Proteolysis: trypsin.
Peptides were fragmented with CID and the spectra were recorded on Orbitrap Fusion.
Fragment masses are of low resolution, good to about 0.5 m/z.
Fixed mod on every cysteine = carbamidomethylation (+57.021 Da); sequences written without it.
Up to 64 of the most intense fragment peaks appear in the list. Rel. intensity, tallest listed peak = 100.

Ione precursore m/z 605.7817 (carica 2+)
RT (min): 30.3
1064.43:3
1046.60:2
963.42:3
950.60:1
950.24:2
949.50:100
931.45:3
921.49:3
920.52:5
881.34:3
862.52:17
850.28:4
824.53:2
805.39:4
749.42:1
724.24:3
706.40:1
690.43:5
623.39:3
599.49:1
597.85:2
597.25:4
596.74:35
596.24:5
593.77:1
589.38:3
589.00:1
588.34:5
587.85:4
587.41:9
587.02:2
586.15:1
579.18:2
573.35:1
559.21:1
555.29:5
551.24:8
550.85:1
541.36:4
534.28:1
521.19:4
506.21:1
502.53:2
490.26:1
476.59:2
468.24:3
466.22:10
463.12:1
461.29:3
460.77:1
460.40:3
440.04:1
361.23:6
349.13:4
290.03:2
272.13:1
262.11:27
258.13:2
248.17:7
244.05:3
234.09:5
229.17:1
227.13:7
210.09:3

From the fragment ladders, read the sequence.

Precursor record: m/z 605.7817 | charge 2+ | neutral mass 1209.549 Da.

y ions: C-terminus first, starting mass water plus a proton (19.018):
y2 248.17: +229.15 = maybe D + N, or K/Q + T; order not shown
y3 361.23: +113.06 = L/I
y4 460.40: +99.17 = V
y6 690.43: +230.03 = maybe D + D, or E + T, or M + V; order not shown
y7 805.39: +114.96 = D
y8 862.52: +57.13 = G
y9 949.50: +86.98 = S
Final y -> MH+: 261.06 = maybe C(+57.02) + T, or F + N, or M(+15.99) + N; order not shown

Reading from the N-terminal end, the b series starts at a proton (1.007):
b2 262.11: +261.10 = maybe C(+57.02) + T, or F + N, or M(+15.99) + N; order not shown
b3 349.13: +87.02 = S
b5 521.19: +172.06 = maybe A + T, or D + G; order not shown
b(n) 850.28: +329.09 = a gap (residues unknown)
b(n) 963.42: +113.14 = L/I
b(n) 1064.43: +101.01 = T
From the last b ion up to MH+ less water: 128.12 = K/Q

Result: {261.10}SGD{230.03}VLT(K/Q), incomplete where a mass is shown. Mass does not tell L from I, so L stands for either.

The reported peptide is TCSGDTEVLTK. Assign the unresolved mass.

Gap 261.10 -> TC[Carbamidomethyl] (261.078)
Gap 230.03 -> TE (230.090)
Whole peptide: calculated 1209.555 Da, measured 1209.549.

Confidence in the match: firm
Ion assignments:
y2: 248.17
y3: 361.23
y4: 460.40
y6: 690.43
y7: 805.39
y8: 862.52
y9: 949.50
y10++: 555.29
b2: 262.11
b3: 349.13
b5: 521.19
b8: 850.28
b9: 963.42
b10: 1064.43
y9-H2O: 931.45
y9-H2O++: 466.22
b2-H2O: 244.05
a2: 234.09
parent-H2O++: 596.74